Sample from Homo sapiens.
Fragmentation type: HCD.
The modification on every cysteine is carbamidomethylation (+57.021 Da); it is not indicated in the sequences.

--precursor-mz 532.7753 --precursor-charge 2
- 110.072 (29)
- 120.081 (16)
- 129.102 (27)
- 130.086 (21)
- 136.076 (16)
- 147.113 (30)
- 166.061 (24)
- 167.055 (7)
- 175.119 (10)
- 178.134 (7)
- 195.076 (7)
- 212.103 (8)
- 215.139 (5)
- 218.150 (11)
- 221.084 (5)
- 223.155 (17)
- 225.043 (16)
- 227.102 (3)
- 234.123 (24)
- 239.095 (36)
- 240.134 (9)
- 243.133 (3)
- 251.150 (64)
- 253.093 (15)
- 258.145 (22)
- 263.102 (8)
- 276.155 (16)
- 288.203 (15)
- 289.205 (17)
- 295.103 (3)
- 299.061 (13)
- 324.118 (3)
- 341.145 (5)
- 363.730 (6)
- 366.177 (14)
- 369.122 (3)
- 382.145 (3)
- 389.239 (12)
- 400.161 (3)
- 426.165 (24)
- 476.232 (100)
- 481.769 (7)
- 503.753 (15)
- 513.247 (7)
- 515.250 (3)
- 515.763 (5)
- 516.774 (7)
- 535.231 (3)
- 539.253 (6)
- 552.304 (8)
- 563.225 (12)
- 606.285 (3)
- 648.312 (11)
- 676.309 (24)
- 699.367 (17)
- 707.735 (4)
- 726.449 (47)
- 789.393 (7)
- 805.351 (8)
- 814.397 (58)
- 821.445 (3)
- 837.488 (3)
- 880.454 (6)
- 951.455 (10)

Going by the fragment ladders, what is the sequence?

Precursor (2+) at m/z 532.7753: neutral mass 1063.536 Da.

The y ladder begins at 19.018 (water plus a proton) and is read from the C-terminus:
y1 147.113: +128.095 = K
y2 276.155: +129.042 = E
y3 389.239: +113.084 = L/I
y4 552.304: +163.065 = Y
y5 699.367: +147.063 = F
y6 814.397: +115.030 = D
y7 951.455: +137.058 = H
What remains between the final y ion and the whole peptide (MH+)? 113.09 = L/I

b series, N-terminal end first, starting from the mass of a proton (1.007):
b2 251.150: +250.143 = a gap (could be H + L/I, in either order)
b3 366.177: +115.027 = D
b4 513.247: +147.070 = F
b5 676.309: +163.062 = Y
b6 789.393: +113.084 = L/I
Gap from the last b ion to MH+ - H2O: 257.14 = a gap (could be E + K, or R + T, in either order)

The matching peptide is LHDFYIEK; 1063.534 Da is its calculated mass. Caveat: nothing in these steps tells L from I.

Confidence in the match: 0.99
Peak labels: 110.072 = immonium H; 120.081 = immonium F; 129.102 = y1-H2O; 130.086 = y1-NH3; 136.076 = immonium Y; 147.113 = y1; 215.139 = int. IE-CO; 223.155 = a2; 243.133 = int. IE; 251.150 = b2; 253.093 = int. HD; 258.145 = y2-H2O; 263.102 = int. DF; 276.155 = y2; 366.177 = b3; 389.239 = y3; 400.161 = int. HDF; 426.165 = int. DFY; 476.232 = y7++; 513.247 = b4; 539.253 = int. DFYI; 552.304 = y4; 563.225 = int. HDFY; 648.312 = a5; 676.309 = b5; 699.367 = y5; 789.393 = b6; 814.397 = y6; 951.455 = y7